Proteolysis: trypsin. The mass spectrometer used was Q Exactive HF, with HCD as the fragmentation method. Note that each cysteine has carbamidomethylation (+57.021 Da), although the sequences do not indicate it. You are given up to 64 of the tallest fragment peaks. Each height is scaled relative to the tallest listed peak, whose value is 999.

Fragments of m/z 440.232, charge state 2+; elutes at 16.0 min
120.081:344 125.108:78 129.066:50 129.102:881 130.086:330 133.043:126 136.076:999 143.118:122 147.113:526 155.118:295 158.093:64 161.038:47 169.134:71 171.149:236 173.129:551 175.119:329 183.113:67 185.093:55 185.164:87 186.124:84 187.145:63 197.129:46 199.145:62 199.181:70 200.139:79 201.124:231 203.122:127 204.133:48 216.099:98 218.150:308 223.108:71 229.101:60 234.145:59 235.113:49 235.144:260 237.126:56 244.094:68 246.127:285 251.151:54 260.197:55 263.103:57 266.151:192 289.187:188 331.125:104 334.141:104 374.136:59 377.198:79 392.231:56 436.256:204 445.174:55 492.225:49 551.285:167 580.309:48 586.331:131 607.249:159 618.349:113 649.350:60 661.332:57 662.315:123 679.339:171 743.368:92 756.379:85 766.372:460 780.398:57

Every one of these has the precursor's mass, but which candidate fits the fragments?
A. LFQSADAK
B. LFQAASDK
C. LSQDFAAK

C, which is LSQDFAAK.

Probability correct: 99%
Peaks accounted for: y1 = 147.113, y2 = 218.150, y3 = 289.187, y4 = 436.256, y5 = 551.285, y6 = 679.339, y7 = 766.372, b2 = 201.124, b6 = 662.315, y1-H2O = 129.102, y1-NH3 = 130.086, y2-H2O = 200.139, y6-H2O = 661.332, b2-H2O = 183.113, a2 = 173.129, int(SQD) = 331.125, int(DFA) = 334.141, Imm-F = 120.081